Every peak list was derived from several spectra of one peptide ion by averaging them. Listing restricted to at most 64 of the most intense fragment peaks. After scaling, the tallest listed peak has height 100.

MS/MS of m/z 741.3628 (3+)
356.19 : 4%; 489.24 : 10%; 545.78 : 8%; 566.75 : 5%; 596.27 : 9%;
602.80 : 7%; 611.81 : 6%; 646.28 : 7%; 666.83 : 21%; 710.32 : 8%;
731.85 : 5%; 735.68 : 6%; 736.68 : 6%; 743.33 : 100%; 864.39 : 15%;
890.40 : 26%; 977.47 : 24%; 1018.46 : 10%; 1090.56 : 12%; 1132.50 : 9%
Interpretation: DPHFVGGPGILNQFPNQNDR
Confidence: probable, 90%
Molecular formula: C98H144N30O30 | Calculated monoisotopic mass: 2221.0665 Da | Intensity explained: 96% | Order taken from the database: D1-V5, P8-G9, N16-R20
Fragment matches: 646.28 = y5, 743.33 = y6, 890.40 = y7, 1018.46 = y8, 1132.50 = y9, 566.75 = y9++, 596.27 = b5, 710.32 = b7, 864.39 = b9, 977.47 = b10, 489.24 = b10++, 1090.56 = b11, 545.78 = b11++, 602.80 = b12++, 666.83 = b13++, 731.85 = b14-NH3++, 735.68 = precursor-NH3+++, 356.19 = int(LNQ)

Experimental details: Organism of origin: Zea mays. The technique used to fragment the peptides was CID.